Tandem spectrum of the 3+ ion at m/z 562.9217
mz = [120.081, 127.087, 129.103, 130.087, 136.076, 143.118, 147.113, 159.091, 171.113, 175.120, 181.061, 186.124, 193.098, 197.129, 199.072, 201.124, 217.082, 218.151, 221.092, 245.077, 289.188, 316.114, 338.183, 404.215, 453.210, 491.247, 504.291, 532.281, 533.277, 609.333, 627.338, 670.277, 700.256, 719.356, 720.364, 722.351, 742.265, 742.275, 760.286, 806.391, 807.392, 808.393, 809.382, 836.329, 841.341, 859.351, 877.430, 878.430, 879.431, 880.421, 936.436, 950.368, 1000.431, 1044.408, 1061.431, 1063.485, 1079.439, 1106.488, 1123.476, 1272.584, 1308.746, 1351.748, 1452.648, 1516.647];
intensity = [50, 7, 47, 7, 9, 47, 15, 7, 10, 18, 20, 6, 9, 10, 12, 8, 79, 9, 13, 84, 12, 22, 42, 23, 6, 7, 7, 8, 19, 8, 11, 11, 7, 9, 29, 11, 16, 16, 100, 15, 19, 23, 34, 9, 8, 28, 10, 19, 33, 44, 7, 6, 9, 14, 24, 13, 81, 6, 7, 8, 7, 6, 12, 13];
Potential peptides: {"GIDESGKIDYEDM(+15.99)AK": "65%"}
Fragment assignments: 129.103 (y1-18), 130.087 (y1-17), 136.076 (imm. Y), 143.118 (a2), 147.113 (y1), 171.113 (b2), 201.124 (y2-17), 218.151 (y2), 936.436 (y8-64), 1000.431 (y8), 1272.584 (y11), 1452.648 (y13-64), 1516.647 (y13)

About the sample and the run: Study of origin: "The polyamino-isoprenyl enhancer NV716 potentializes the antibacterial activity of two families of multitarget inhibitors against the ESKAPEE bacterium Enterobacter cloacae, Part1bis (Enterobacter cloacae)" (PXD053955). The sample was sourced from Enterobacter cloacae. Experimental condition: strain: ATCC 23355; material: cell lysate; extract: streptavidin enrichment of click-labelled proteins. The digestion used trypsin. The mass spectrometer used for acquisition was Q Exactive Plus. Fragment peaks have been charge-reduced to 1+ wherever their charge could be determined.